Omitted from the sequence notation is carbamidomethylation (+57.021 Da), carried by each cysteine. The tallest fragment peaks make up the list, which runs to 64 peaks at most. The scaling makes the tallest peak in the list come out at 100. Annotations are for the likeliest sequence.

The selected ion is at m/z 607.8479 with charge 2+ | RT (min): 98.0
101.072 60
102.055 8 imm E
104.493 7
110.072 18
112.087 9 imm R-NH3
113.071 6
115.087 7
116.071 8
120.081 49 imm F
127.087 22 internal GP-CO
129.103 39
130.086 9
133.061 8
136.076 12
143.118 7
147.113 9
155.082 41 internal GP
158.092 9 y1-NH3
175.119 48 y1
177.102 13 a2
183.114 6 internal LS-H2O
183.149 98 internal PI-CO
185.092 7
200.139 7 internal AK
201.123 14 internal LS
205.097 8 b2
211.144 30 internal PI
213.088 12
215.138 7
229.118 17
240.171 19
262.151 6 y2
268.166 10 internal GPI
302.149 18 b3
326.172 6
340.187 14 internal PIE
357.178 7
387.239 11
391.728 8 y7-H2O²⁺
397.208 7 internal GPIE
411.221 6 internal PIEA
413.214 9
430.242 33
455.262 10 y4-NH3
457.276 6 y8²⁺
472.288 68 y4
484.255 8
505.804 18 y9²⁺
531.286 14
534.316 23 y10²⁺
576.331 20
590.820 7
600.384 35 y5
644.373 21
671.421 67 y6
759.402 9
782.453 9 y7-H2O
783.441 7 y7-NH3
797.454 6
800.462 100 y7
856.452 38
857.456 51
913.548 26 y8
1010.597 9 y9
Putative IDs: {"FGPIEAKPLSR": 0.99}
Molecular formula: C56H91N15O15
Mass error: -0.5 ppm
Explained intensity: 62%
Bond coverage: 9 of 10
Source protein: Acetyltransferase component of pyruvate dehydrogenase complex (aceF, A0ABR4REV1)
Species: Bordetella bronchiseptica
Observed mass: 1213.681 Da
Probable co-eluting peptide: LDQPDLTPSAR, 2+, precursor 606.81. Ions: 229.12 [b2]; 357.18 [b3]; 430.24 [y4]; 531.29 [y5]; 644.37 [y6]; 759.40 [y7]; 856.45 [y8]

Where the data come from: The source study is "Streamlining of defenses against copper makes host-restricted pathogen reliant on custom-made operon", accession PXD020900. Sample species: Bordetella bronchiseptica. The sample: material: cells; medium: Stainer-Scholte medium. Proteolysis: trypsin. Spectrometer: Q Exactive.